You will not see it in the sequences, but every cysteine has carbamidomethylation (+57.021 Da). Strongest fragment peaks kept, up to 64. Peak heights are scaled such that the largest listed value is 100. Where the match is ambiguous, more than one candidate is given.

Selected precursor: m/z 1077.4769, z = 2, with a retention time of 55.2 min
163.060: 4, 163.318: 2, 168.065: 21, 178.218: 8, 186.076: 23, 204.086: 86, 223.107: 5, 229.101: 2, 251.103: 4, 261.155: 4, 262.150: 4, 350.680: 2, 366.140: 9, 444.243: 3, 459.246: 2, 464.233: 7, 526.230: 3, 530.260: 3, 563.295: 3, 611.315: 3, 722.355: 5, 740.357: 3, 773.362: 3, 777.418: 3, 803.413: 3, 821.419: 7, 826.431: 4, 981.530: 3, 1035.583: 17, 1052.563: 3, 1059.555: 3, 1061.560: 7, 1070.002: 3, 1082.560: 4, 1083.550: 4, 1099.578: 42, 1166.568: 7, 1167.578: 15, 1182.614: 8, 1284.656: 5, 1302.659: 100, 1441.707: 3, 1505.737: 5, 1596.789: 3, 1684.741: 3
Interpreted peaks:
261.155	y_2
251.103	b_2
526.230	b_5
740.357	b_7
444.243	y_4-NH3
722.355	b_7-H2O
821.419	b_8-H2O
223.107	a_2
168.065	HexNAc-2H2O
186.076	HexNAc-H2O
204.086	HexNAc
366.140	HexHexNAc
1099.578	Y0
1302.659	Y1
1505.737	Y2
Top hit: SYAGFLTVN(HexNAc2Hex4)K 0.90
Molecular formula: C91H144N14O45 | Calculated monoisotopic mass: 2152.9410 Da | Intensity explained: 69% | Source protein: Probable serine carboxypeptidase CPVL (CPVL, Q9H3G5) | Location: 73-82 | Protein's organism: Homo sapiens | Residues the ladder does not order: S1-Y2, A3-F5, L6-T7, N9-K10

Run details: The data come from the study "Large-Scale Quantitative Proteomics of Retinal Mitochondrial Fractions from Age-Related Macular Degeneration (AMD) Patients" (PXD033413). The sample is from Homo sapiens. Enzyme: trypsin. The mass spectrometer used for acquisition was Orbitrap Fusion Lumos.